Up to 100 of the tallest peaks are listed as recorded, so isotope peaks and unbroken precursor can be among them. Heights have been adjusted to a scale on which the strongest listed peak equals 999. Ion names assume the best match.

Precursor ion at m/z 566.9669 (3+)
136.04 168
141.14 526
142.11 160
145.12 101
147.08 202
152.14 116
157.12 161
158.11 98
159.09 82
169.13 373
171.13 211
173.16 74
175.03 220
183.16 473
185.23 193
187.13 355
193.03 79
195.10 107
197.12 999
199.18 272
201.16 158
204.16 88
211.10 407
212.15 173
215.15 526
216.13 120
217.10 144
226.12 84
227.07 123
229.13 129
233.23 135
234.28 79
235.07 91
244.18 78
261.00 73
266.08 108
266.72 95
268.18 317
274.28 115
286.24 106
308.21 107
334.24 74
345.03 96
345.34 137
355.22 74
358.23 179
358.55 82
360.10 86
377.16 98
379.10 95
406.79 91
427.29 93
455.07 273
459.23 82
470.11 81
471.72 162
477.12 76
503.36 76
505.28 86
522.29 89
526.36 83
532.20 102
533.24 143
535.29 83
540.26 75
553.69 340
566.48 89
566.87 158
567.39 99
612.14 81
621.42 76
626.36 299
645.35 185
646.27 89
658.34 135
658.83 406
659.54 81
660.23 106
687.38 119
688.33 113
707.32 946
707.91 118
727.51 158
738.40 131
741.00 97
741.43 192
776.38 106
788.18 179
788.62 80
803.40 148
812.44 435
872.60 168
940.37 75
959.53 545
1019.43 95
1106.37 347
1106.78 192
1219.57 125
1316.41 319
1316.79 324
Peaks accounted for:
y1-H2O	157.12
y3²⁺	173.16
y1	175.03
a2	187.13
b2-H2O	197.12
b2	215.15
b3-H2O	268.18
y2	274.28
b3	286.24
y3	345.34
a4	355.22
y8²⁺	406.79
y10²⁺	553.69
y6	626.36
y12²⁺	658.83
y13²⁺	707.32
y7	741.43
y8	812.44
y9	959.53
y10	1106.37
y11	1219.57
y12	1316.79
Best candidate: LTAPPLFFADGSHAVR - 0.99
Mods: none
Calculated mass: 1697.8889 Da
Precursor error: -5.9 ppm
Bond coverage: 12 of 15
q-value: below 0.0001
Taxon: Prymnesium parvum

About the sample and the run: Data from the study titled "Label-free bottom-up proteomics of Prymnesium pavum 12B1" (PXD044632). Species sampled: Prymnesium parvum. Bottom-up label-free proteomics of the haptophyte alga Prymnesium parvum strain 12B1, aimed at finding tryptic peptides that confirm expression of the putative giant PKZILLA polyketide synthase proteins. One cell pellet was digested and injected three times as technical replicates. The digesting enzyme was trypsin. Instrument: Orbitrap Fusion, HCD. Fragment masses are of low resolution, good to about 0.5 m/z.